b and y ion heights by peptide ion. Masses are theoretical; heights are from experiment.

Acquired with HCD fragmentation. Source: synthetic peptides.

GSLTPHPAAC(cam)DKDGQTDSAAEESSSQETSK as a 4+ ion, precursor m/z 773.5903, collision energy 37
1535.691 (4) b(15);
1182.512 (11) y(11);
1111.475 (29) y(10);
1107.489 (14) b(11);
1055.461 (7) b(21)^2;
992.462 (7) b(10);
990.939 (11) b(20)^2;
982.432 (54) y(9);
955.421 (25) b(19)^2;
928.885 (4) y(18)^2;
919.902 (18) b(18)^2;
879.372 (4) y(25)^3;
876.386 (21) b(17)^2;
853.390 (100) y(8);
832.431 (7) b(9);
818.873 (7) b(16)^2;
801.335 (7) y(23)^3;
768.349 (18) b(15)^2;
766.358 (75) y(7);
761.394 (7) b(8);
679.326 (75) y(6);
662.291 (11) y(19)^3;
593.304 (36) b(6);
592.294 (25) y(5);
554.248 (7) b(11)^2;
464.235 (39) y(4);
359.193 (29) b(4);
335.193 (57) y(3);
297.156 (4) b(6)^2;
258.145 (18) b(3);
234.145 (36) y(2);
147.113 (21) y(1);
145.061 (14) b(2)

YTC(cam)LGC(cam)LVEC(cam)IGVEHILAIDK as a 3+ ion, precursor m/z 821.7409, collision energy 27
1595.846 (3) y(14);
1496.778 (9) y(13);
1367.735 (8) y(12);
1256.511 (1) b(10);
1207.704 (8) y(11);
1150.576 (6) y(20)^2;
1101.541 (4) b(19)^2;
1100.052 (36) y(19)^2;
1094.620 (25) y(10);
1037.599 (4) y(9);
1020.037 (38) y(18)^2;
967.438 (3) b(8);
963.495 (100) y(17)^2;
938.531 (9) y(8);
934.984 (19) y(16)^2;
868.369 (3) b(7);
854.969 (23) y(15)^2;
809.488 (6) y(7);
798.427 (20) y(14)^2;
755.285 (1) b(6);
748.893 (16) y(13)^2;
684.371 (9) y(12)^2;
672.429 (3) y(6);
604.356 (3) y(11)^2;
595.254 (4) b(5);
559.345 (7) y(5);
547.814 (5) y(10)^2;
538.233 (7) b(4);
446.261 (8) y(4);
425.149 (21) b(3);
405.248 (2) y(7)^2;
375.224 (6) y(3);
265.118 (17) b(2);
262.140 (14) y(2);
147.113 (4) y(1)

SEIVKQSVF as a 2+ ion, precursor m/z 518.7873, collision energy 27
871.488 (32) b(8);
820.493 (59) y(7);
772.420 (39) b(7);
707.409 (62) y(6);
685.388 (8) b(6);
608.340 (46) y(5);
557.329 (3) b(5);
480.245 (5) y(4);
436.248 (5) b(8)^2;
429.234 (15) b(4);
410.750 (10) y(7)^2;
386.714 (6) b(7)^2;
343.198 (2) b(6)^2;
330.166 (37) b(3);
265.155 (9) y(2);
217.082 (91) b(2);
166.086 (100) y(1)

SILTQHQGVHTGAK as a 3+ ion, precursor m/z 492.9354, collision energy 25
934.485 (3) y(9);
797.426 (2) y(8);
695.383 (2) y(13)^2;
669.368 (2) y(7);
638.841 (100) y(12)^2;
630.328 (6) b(12)^2;
582.299 (28) y(11)^2;
531.776 (4) y(10)^2;
513.278 (1) y(5);
467.746 (6) y(9)^2;
376.219 (1) y(4);
314.207 (2) b(3);
201.123 (14) b(2)

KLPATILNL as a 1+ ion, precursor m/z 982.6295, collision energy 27
854.535 (11) y(8);
851.535 (30) b(8);
741.451 (100) y(7);
737.492 (51) b(7);
624.408 (39) b(6);
573.361 (2) y(5);
511.324 (9) b(5);
410.276 (8) b(4)

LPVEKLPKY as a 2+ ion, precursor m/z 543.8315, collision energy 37
973.572 (10) y(8);
876.519 (33) y(7);
777.451 (41) y(6);
680.434 (7) b(6);
648.408 (14) y(5);
567.350 (54) b(5);
520.313 (19) y(4);
487.289 (60) y(8)^2;
453.295 (3) b(8)^2;
439.255 (6) b(4);
438.763 (3) y(7)^2;
407.229 (100) y(3);
310.213 (4) b(3);
310.176 (23) y(2);
211.144 (26) b(2);
182.081 (15) y(1)

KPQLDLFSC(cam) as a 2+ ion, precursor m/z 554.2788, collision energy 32
929.509 (19) b(8);
842.477 (47) b(7);
695.409 (33) b(6);
582.325 (12) b(5);
467.298 (4) b(4);
465.258 (2) b(8)^2;
413.149 (3) y(3);
354.214 (5) b(3);
266.081 (87) y(2);
226.155 (8) b(2);
179.048 (100) y(1)

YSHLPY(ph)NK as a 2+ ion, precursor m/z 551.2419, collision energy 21
955.371 (6) b(7);
851.381 (4) y(6);
714.322 (26) y(5);
601.238 (82) y(4);
504.185 (1) y(3);
501.246 (45) b(4);
469.710 (18) y(7)^2;
426.194 (100) y(6)^2;
388.162 (29) b(3);
251.103 (1) b(2);
147.113 (2) y(1)

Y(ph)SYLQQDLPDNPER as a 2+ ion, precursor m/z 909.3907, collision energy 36
1324.649 (12) y(11);
1211.565 (32) y(10);
1083.506 (39) y(9);
955.448 (36) y(8);
840.421 (58) y(7);
727.337 (100) y(6);
630.284 (7) y(5);
607.216 (7) b(4);
515.257 (69) y(4);
494.132 (13) b(3);
401.214 (29) y(3);
331.069 (13) b(2);
175.119 (19) y(1)

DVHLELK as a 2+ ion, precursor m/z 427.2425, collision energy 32
707.372 (5) b(6);
639.382 (45) y(5);
594.288 (46) b(5);
502.324 (37) y(4);
465.246 (21) b(4);
389.239 (15) y(3);
369.729 (16) y(6)^2;
352.162 (60) b(3);
320.195 (100) y(5)^2;
260.197 (60) y(2);
215.103 (4) b(2);
147.113 (71) y(1)